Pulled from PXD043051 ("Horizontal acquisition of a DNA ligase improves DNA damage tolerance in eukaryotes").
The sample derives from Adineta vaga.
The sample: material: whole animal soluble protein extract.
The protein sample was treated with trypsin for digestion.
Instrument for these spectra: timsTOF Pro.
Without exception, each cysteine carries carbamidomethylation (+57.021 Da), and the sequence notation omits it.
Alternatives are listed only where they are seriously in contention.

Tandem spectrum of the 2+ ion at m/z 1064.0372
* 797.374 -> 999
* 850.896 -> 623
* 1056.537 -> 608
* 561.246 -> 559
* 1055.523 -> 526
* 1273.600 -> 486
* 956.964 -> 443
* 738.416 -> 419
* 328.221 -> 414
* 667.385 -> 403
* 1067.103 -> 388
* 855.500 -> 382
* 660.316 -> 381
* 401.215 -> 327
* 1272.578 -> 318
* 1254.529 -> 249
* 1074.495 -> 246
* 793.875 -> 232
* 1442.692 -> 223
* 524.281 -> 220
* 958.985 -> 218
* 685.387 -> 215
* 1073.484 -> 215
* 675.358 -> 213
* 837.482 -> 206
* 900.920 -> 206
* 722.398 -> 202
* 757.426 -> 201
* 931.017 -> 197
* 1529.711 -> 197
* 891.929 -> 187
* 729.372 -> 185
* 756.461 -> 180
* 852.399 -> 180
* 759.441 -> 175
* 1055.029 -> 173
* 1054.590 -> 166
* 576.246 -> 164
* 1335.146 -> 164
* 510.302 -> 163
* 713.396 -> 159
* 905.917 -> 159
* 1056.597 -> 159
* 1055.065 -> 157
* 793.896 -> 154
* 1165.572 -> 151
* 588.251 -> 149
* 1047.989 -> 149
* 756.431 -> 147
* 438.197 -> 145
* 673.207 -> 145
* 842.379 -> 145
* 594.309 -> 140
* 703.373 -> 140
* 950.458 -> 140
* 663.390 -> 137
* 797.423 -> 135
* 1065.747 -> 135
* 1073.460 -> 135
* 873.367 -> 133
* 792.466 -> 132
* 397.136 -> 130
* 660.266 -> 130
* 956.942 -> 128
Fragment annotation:
328.221 → b3
401.215 → y3
561.246 → y4
660.316 → y5
667.385 → b7-H2O
685.387 → b7
738.416 → b8-H2O
756.431 → b8
793.875 → y14 2+
797.374 → y6
837.482 → b9-H2O
842.379 → y15-NH3 2+
850.896 → y15 2+
855.500 → b9
891.929 → y16-NH3 2+
956.964 → y17 2+
1054.590 → b11
1055.029 → parent-H2O 2+
1055.523 → parent-NH3 2+
1073.484 → y8
1074.495 → y8 13C
1272.578 → y10
1442.692 → y12
1529.711 → y13
Proposed peptide: TILVNGSAVQAFEHVCPER, 99%
Elemental formula: C92H147N27O29S | Precursor mass error: +0.9 ppm | Cleavages seen: 13 of 18